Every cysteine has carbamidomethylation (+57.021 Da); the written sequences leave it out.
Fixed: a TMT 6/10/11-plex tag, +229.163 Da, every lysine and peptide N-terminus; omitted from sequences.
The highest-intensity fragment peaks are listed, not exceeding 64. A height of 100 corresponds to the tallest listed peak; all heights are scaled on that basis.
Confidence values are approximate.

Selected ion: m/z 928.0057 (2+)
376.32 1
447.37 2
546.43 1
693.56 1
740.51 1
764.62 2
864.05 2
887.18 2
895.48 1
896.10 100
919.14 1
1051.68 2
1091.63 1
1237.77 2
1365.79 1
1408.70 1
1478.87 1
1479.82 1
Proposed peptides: {"M[Oxidation]LQGESAEAFVAK": "90%"}
PTMs: oxidation on M1 | Molecular formula: C76[13C]8H137N17[15N]2O25S | Monoisotopic mass: 1853.9963 Da | Precursor mass error: +0.3 ppm | Intensity explained: 7% | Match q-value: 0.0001 | Protein's organism: Homo sapiens | Measured neutral mass: 1853.997 Da
Identified fragments:
  376.32 y1
  447.37 y2
  546.43 y3
  693.56 y4
  764.62 y5
  1091.63 b8
  1479.82 b12

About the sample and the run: This one is from Homo sapiens. The peptides come from proteins digested with trypsin. The peptide ions were fragmented by CID; the mass spectrometer was Orbitrap Fusion Lumos. Fragment tolerance: 0.5 m/z.